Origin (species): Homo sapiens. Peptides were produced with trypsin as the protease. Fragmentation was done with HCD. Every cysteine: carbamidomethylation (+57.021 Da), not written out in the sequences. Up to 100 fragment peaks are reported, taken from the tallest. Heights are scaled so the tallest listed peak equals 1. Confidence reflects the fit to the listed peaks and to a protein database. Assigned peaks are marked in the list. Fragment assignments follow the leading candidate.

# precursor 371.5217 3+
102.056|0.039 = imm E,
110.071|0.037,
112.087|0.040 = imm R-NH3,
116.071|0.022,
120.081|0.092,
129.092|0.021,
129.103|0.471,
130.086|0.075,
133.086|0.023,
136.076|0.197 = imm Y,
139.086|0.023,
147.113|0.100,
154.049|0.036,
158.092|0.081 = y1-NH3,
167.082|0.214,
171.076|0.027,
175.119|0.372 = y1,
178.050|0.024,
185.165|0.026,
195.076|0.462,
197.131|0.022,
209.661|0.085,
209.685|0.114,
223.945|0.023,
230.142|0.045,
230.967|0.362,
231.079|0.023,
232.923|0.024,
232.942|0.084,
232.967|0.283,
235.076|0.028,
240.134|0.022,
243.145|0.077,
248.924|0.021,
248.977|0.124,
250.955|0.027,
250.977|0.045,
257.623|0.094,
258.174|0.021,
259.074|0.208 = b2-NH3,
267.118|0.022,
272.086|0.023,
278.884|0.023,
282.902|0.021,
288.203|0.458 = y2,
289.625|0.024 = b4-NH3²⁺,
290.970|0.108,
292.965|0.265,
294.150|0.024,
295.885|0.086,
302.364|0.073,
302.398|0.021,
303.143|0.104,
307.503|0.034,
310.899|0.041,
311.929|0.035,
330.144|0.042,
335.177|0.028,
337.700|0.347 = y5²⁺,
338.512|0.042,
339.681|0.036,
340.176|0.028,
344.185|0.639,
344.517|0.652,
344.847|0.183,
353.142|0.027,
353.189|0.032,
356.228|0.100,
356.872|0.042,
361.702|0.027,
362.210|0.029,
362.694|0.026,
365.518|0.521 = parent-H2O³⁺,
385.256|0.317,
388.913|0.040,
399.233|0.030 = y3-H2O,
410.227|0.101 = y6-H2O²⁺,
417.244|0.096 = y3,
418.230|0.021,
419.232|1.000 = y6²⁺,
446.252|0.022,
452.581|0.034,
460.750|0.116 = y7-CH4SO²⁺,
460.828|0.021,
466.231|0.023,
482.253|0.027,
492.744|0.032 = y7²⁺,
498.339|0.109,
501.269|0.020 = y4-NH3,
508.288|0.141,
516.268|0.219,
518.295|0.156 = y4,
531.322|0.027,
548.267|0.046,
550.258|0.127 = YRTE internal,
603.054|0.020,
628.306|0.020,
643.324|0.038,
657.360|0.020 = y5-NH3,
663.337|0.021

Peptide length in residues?
It contains 8 residues.

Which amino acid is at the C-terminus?
R, arginine.

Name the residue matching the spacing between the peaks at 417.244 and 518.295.
Measured gap 101.051 versus residue mass 101.048: a match to threonine (T).

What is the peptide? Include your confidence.
QM[Oxidation]YRTEIR
Est. probability: 0.99

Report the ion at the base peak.
The ion y6²⁺ gives the peak at m/z 419.232; it corresponds to the last 6 residues (YRTEIR), charge 2+.